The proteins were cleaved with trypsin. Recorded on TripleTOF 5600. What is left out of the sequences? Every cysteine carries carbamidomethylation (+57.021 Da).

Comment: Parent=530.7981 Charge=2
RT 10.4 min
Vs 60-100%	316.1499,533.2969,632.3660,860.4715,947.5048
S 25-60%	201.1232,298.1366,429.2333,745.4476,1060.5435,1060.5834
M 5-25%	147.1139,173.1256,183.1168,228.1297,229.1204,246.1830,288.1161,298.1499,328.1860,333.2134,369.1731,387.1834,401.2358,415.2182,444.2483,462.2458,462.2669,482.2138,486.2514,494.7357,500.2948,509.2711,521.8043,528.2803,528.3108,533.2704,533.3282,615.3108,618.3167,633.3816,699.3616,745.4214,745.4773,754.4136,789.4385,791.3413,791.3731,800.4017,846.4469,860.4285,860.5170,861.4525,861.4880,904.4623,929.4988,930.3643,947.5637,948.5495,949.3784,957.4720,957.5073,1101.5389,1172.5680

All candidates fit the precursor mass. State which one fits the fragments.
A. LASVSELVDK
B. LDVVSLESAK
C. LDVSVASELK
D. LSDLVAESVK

LSDLVAESVK, candidate D.

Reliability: 0.99
Fragment assignments: 147.1139 -> y_1, 173.1256 -> a_2, 201.1232 -> b_2, 229.1204 -> DL internal, 246.1830 -> y_2, 298.1366 -> b_3-18, 316.1499 -> b_3, 328.1860 -> DLV internal, 333.2134 -> y_3, 415.2182 -> SDLV internal, 429.2333 -> b_4, 444.2483 -> y_4-18, 528.3108 -> b_5, 533.2969 -> y_5, 632.3660 -> y_6, 745.4476 -> y_7, 860.4715 -> y_8, 929.4988 -> y_9-18, 947.5048 -> y_9, 1060.5834 -> precursor